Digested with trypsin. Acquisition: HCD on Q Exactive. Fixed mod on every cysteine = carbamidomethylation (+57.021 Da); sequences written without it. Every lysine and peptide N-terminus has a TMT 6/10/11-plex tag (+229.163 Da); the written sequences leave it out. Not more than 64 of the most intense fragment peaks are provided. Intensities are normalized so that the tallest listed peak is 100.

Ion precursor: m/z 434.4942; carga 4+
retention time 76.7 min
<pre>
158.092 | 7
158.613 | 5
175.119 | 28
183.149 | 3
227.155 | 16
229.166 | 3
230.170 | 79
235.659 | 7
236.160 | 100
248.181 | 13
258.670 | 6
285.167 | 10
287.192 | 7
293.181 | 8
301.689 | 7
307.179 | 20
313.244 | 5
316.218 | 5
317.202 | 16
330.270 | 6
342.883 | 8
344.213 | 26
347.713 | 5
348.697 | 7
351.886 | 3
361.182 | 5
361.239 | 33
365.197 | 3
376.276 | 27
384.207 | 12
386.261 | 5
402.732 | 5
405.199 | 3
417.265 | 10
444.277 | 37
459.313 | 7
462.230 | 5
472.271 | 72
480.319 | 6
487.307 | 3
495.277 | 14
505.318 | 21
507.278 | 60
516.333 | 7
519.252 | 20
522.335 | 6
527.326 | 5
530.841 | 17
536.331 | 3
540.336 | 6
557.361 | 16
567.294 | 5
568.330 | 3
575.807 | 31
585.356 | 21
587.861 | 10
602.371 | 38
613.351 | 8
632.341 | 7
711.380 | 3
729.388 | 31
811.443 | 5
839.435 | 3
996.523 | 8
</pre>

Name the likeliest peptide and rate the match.
GGQLHGARPLGTGER
How sure: 99%
Close rivals: none

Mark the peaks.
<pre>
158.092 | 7 [y1-17]
158.613 | 5 [n/a]
175.119 | 28 [y1]
183.149 | 3 [n/a]
227.155 | 16 [n/a]
229.166 | 3 [n/a]
230.170 | 79 [whole tag]
235.659 | 7 [n/a]
236.160 | 100 [n/a]
248.181 | 13 [n/a]
258.670 | 6 [n/a]
285.167 | 10 [internal GAR]
287.192 | 7 [b1]
293.181 | 8 [n/a]
301.689 | 7 [n/a]
307.179 | 20 [n/a]
313.244 | 5 [n/a]
316.218 | 5 [a2]
317.202 | 16 [n/a]
330.270 | 6 [n/a]
342.883 | 8 [n/a]
344.213 | 26 [b2]
347.713 | 5 [n/a]
348.697 | 7 [n/a]
351.886 | 3 [n/a]
361.182 | 5 [y3]
361.239 | 33 [n/a]
365.197 | 3 [y7^2+]
376.276 | 27 [n/a]
384.207 | 12 [y11^3+]
386.261 | 5 [n/a]
402.732 | 5 [n/a]
405.199 | 3 [n/a]
417.265 | 10 [n/a]
444.277 | 37 [a3]
459.313 | 7 [n/a]
462.230 | 5 [y4]
472.271 | 72 [b3]
480.319 | 6 [n/a]
487.307 | 3 [n/a]
495.277 | 14 [b8-17^2+]
505.318 | 21 [n/a]
507.278 | 60 [y10^2+]
516.333 | 7 [n/a]
519.252 | 20 [y5]
522.335 | 6 [n/a]
527.326 | 5 [n/a]
530.841 | 17 [n/a]
536.331 | 3 [n/a]
540.336 | 6 [n/a]
557.361 | 16 [a4]
567.294 | 5 [y11-17^2+]
568.330 | 3 [b4-17]
575.807 | 31 [y11^2+]
585.356 | 21 [b4]
587.861 | 10 [n/a]
602.371 | 38 [n/a]
613.351 | 8 [n/a]
632.341 | 7 [y6]
711.380 | 3 [y7-18]
729.388 | 31 [y7]
811.443 | 5 [n/a]
839.435 | 3 [n/a]
996.523 | 8 [y10-17]
</pre>

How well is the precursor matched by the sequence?
The calculated m/z comes out at 434.4945, for an error of -0.6 ppm.

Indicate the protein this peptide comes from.
2-oxoglutarate and iron-dependent oxygenase domain-containing protein 2 (OGFOD2, Q6N063), residues 286 to 300.